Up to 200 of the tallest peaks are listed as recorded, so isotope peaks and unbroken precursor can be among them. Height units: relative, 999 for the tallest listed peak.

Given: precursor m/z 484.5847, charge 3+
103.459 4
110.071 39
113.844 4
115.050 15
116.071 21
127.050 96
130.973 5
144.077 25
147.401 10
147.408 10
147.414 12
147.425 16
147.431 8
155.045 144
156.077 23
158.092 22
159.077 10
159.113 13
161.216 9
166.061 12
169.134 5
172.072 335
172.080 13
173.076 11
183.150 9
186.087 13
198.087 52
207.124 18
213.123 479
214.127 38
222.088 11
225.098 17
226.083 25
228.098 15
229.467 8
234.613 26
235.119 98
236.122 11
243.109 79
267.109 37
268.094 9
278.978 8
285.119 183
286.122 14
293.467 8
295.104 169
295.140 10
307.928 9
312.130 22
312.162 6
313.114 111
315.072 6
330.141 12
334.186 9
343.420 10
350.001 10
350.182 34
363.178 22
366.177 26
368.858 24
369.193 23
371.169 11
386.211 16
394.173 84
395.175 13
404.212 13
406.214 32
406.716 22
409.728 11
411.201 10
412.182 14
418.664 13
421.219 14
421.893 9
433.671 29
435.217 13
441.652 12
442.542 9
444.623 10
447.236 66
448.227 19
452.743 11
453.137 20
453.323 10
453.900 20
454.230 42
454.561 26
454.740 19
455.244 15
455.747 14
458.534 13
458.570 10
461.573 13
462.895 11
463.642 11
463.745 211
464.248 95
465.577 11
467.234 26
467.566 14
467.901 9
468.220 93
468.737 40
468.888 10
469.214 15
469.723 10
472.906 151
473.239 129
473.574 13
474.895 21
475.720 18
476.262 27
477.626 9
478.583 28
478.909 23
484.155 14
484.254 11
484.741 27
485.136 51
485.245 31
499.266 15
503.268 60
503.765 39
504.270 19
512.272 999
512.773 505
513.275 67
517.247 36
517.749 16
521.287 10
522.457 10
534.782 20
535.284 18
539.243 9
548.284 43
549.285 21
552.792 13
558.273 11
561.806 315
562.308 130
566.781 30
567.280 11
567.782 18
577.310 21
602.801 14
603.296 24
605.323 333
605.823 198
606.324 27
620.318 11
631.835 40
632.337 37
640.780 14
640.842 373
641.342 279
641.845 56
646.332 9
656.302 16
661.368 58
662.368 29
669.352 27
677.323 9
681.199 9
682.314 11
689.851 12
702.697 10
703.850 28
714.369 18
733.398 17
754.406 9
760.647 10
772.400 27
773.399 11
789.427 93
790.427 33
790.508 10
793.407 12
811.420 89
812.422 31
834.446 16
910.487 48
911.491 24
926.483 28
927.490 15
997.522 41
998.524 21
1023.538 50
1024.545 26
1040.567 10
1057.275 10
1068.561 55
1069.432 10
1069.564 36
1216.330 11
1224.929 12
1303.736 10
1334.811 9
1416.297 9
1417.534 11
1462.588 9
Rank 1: GNASVPHQLTPHPP
Confidence: 99%
Formula: C64H98N20O19 | Mass error: +0.4 ppm | Share of listed intensity explained: 65% | Bonds covered: 13 of 13
Fragment ions:
110.071	immonium H
116.071	y1
144.077	a2
155.045	b2-17
158.092	int. NA-28
159.077	int. AS
172.072	b2
173.076	b2 iso1
186.087	int. NA
207.124	int. PH-28
213.123	y2
214.127	y2 iso1
225.098	b3-18
226.083	b3-17
235.119	int. PH
236.122	int. PH iso1
243.109	b3
312.130	b4-18
313.114	b4-17
330.141	b4
334.186	int. VPH
350.182	y3
363.178	int. PHQ
386.211	y7-18(2+)
411.201	b5-18
412.182	b5-17
421.219	int. SVPH
447.236	y4
454.740	y8-18(2+)
455.244	y8-18(2+) iso1
455.747	y8-18(2+) iso2
463.745	y8(2+)
464.248	y8(2+) iso1
465.577	y13(3+)
476.262	int. PHQL
478.583	precursor-18(3+)
478.909	precursor-17(3+)
512.272	y9(2+)
512.773	y9(2+) iso1
513.275	y9(2+) iso2
548.284	y5
549.285	y5 iso1
561.806	y10(2+)
562.308	y10(2+) iso1
577.310	int. PHQLT
605.323	y11(2+)
605.823	y11(2+) iso1
606.324	y11(2+) iso2
620.318	b12(2+)
631.835	y12-18(2+)
632.337	y12-18(2+) iso1
640.842	y12(2+)
641.342	y12(2+) iso1
641.845	y12(2+) iso2
661.368	y6
662.368	y6 iso1
772.400	y7-17
773.399	y7-17 iso1
789.427	y7
790.427	y7 iso1
926.483	y8
927.490	y8 iso1
1023.538	y9
1024.545	y9 iso1

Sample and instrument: Sample conditions: run type: standard. Precursor fragmentation: HCD. The sample consists of synthetic peptides.